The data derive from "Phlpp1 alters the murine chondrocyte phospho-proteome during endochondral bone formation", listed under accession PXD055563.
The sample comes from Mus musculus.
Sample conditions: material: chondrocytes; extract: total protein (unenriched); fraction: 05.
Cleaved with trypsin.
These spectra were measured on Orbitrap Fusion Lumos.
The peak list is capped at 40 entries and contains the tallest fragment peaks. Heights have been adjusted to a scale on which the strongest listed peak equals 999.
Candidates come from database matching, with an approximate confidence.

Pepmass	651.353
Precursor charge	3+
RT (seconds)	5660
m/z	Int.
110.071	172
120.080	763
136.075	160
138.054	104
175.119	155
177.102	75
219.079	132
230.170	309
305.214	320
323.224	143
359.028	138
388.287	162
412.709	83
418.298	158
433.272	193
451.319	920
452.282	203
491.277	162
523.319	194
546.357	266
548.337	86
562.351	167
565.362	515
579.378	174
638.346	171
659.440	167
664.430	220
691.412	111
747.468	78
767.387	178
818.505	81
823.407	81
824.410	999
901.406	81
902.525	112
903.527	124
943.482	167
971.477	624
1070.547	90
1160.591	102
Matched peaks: y1 451.319, y2 565.362, y3 664.430, b2 491.277, b3 638.346, b4 767.387, b5 824.410, b6 971.477, b7 1070.547, y2-NH3 548.337, y4-CH4SO 747.468, y5-CH4SO 818.505, a6 943.482, internal AM[Oxidation] 219.079, Imm-F 120.080, tag ion 305.214
Hits:
1. [TMTpro]-GEFEGFVAM[Oxidation]VNK[TMTpro], 0.99
Share of listed intensity explained: 60%
Bonds covered: 9 of 11
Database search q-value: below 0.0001
Stretches of unproven order: G1-E2, A8-M9